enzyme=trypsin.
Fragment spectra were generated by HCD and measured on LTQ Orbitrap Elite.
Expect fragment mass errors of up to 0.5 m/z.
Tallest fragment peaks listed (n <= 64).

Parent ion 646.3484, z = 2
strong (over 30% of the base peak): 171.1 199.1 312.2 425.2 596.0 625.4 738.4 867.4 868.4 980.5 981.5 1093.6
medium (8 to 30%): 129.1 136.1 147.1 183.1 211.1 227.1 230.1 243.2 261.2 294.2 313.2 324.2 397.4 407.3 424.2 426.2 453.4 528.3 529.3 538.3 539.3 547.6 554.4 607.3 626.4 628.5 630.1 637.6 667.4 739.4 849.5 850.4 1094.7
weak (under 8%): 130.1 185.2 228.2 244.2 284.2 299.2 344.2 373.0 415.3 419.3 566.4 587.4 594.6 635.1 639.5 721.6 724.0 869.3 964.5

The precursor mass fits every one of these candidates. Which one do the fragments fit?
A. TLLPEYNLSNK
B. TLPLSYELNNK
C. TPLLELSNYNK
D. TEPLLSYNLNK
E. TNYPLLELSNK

C, namely TPLLELSNYNK. b and y ions matched in the spectrum: 9 for A, 8 for B, 16 for C, 7 for D and 4 for E.

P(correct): 0.99
Fragment ions:
m/z 147.1: y1
m/z 261.2: y2
m/z 424.2: y3
m/z 538.3: y4
m/z 625.4: y5
m/z 738.4: y6
m/z 867.4: y7
m/z 980.5: y8
m/z 1093.6: y9
m/z 547.6: y9²⁺
m/z 596.0: y10²⁺
m/z 199.1: b2
m/z 312.2: b3
m/z 425.2: b4
m/z 554.4: b5
m/z 667.4: b6
m/z 129.1: y1-H2O
m/z 243.2: y2-H2O
m/z 607.3: y5-H2O
m/z 849.5: y7-H2O
m/z 294.2: b3-H2O
m/z 407.3: b4-H2O
m/z 171.1: a2
m/z 284.2: a3
m/z 397.4: a4
m/z 639.5: a6
m/z 637.6: precursor-H2O²⁺
m/z 136.1: imm(Y)
m/z 426.2: b4+i
m/z 626.4: y5+i
m/z 739.4: y6+i
m/z 981.5: y8+i
m/z 1094.7: y9+i